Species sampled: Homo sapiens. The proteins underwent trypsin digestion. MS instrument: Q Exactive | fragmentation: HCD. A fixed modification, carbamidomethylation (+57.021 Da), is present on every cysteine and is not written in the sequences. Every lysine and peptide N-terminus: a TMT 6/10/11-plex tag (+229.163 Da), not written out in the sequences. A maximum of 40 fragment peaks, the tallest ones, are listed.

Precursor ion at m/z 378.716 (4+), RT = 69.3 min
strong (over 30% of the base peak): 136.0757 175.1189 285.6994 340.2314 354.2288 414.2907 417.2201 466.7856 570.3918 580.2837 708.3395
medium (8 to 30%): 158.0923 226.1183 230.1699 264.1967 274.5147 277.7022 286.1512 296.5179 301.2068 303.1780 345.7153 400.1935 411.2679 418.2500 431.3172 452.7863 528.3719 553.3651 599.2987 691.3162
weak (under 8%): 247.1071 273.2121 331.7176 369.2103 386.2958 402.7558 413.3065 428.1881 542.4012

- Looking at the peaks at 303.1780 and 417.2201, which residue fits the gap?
  A residue mass of 114.0429, that of asparagine (N), matches the observed gap of 114.0421.

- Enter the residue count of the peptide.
  Peptide length = 10 residues.

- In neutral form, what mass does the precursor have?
  M = (m/z − 1.00728) × 4 = 1510.835 Da.

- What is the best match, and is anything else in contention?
  AIRHPQYNQR
Confidence in the match: secure
Alternatives: n/a

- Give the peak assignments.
  - immonium Y, 136.0757
- y1-NH3, 158.0923
- y1, 175.1189
- PQ internal, 226.1183
- intact tag, 230.1699
- a1, 273.2121
- b3++, 285.6994
- y2-NH3, 286.1512
- b1, 301.2068
- y2, 303.1780
- b4-NH3++, 345.7153
- b4++, 354.2288
- a2, 386.2958
- y3-NH3, 400.1935
- b5++, 402.7558
- b2, 414.2907
- y3, 417.2201
- b6++, 466.7856
- a3, 542.4012
- b3-NH3, 553.3651
- b3, 570.3918
- y4, 580.2837
- y5-NH3, 691.3162
- y5, 708.3395

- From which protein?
  Cathepsin G (CTSG, P08311), residues 94 to 103.